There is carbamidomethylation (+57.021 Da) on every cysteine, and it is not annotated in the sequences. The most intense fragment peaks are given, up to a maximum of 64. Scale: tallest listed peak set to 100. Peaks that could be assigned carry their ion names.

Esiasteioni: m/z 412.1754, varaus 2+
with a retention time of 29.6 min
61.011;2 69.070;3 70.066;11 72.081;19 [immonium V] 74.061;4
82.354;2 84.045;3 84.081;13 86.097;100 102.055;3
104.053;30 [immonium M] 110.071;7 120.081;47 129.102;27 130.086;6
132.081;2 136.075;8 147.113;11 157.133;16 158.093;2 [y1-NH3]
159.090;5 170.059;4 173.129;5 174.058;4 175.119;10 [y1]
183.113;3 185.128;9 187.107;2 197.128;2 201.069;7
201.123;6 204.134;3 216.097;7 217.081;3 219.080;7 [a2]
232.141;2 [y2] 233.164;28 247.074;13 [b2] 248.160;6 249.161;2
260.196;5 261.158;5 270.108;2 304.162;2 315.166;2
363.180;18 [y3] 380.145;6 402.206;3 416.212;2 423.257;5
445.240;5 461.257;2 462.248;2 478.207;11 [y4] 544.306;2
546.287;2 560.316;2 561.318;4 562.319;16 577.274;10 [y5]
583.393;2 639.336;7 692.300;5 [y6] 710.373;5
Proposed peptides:
  MDVDMGR | 99%
Molecular formula: C31H54N10O12S2
Theoretical neutral mass: 822.3364 Da
Error: -0.2 ppm
Share of listed intensity explained: 22%
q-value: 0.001
Order not shown by the fragments: none

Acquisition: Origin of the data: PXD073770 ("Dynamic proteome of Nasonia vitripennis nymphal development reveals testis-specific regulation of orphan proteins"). The sample is from Nasonia vitripennis. Enzyme: trypsin. The instrument was Q Exactive HF.